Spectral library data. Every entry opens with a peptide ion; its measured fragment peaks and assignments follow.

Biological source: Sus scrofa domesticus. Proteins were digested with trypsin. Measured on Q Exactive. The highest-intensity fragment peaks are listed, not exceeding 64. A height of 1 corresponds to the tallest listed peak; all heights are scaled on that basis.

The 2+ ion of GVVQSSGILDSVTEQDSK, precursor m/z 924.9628
101.071[0.29] "imm Q"
102.055[0.08] "imm E"
110.072[0.26]
117.102[0.25]
120.081[0.24]
129.066[0.07]
129.102[0.91] "a2+"
130.086[0.16] "y1-NH3+"
136.076[0.24]
138.055[0.09]
147.113[0.19] "y1+"
157.097[0.53] "b2+"
163.431[0.09]
171.112[0.07] "internal-GI"
175.119[0.10]
178.053[0.17]
198.087[0.09] "internal-QS-H2O"
210.026[0.10]
211.108[0.10]
211.144[0.19]
216.098[0.21] "internal-QS"
226.118[0.20]
228.134[0.77] "internal-VQ"
234.145[0.26] "y2+"
244.093[0.09] "internal-QD"
244.129[0.09]
256.166[0.32] "b3+"
263.139[0.09]
273.191[0.07]
285.119[0.08]
315.165[0.07] "internal-VQS"
325.112[0.07]
325.186[0.17]
343.122[0.09]
349.171[0.19] "y3+"
431.120[0.08]
441.209[0.07]
459.217[0.17] "y4-H2O+"
460.204[0.10] "y4-NH3+"
477.228[0.39] "y4+"
606.276[0.36] "y5+"
607.268[0.09]
615.302[0.08] "b7+"
662.315[0.08]
707.320[1.00] "y6+"
708.313[0.09]
755.373[0.09]
788.373[0.20] "y7-H2O+"
806.387[0.16] "y7+"
889.429[0.15]
893.423[0.64] "y8+"
902.448[0.06]
907.438[0.20]
915.964[0.07] "precursor-H2O++"
1008.451[0.54] "y9+"
1009.440[0.18]
1121.532[0.86] "y10+"
1234.590[0.19]
1291.640[0.38] "y12+"
1292.622[0.16]
1378.673[0.30] "y13+"
1379.658[0.08]
1465.701[0.49] "y14+"
1576.705[0.07]
Estimated probability: 99%

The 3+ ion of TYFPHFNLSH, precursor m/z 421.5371
101.071[0.13]
104.071[0.03]
110.072[0.91] "imm H"
113.071[0.02]
120.081[0.61] "imm F"
122.081[0.32]
129.102[0.20]
130.087[0.03]
136.076[0.65] "imm Y"
136.086[0.02]
138.066[0.04] "y1-H2O+"
140.143[0.05]
143.117[0.06]
147.113[0.05]
156.077[0.81] "y1+"
166.061[0.11]
171.113[0.05]
173.129[0.05] "internal-LS-CO"
174.091[0.06]
175.119[0.06]
192.102[0.12]
193.096[0.06]
199.181[0.05]
201.124[0.04] "internal-LS"
207.124[0.10] "internal-PH-CO"
217.134[0.05] "internal-FP-CO"
219.113[0.04]
225.098[0.11] "y2-H2O+"
235.119[0.29] "internal-PH"
237.123[1.00] "a2+"
243.108[0.23] "y2+"
245.129[0.04] "internal-FP"
257.139[0.07] "internal-HF-CO"
262.119[0.07] "internal-FN"
265.118[0.06] "b2+"
281.118[0.03]
282.120[0.13]
283.144[0.13]
285.134[0.13] "internal-HF"
300.130[0.10]
356.191[0.04] "y3+"
364.177[0.03]
368.680[0.05] "y6-H2O++"
377.685[0.36] "y6++"
381.167[0.06]
382.189[0.07] "internal-FPH"
382.677[0.03]
386.085[0.04]
399.177[0.08] "internal-HFN"
417.207[0.05] "y7-H2O++"
426.211[0.19] "y7++"
470.236[0.08] "y4+"
472.289[0.07]
496.229[0.04] "internal-PHFN"
512.259[0.05] "internal-HFNL"
581.268[0.06] "y9++"
599.291[0.10] "y5-H2O+"
601.400[0.03]
609.311[0.04] "internal-PHFNL"
617.301[0.21] "y5+"
672.402[0.06]
696.347[0.05] "internal-PHFNLS"
754.359[0.09] "y6+"
851.410[0.04] "y7+"
Estimated probability: 99%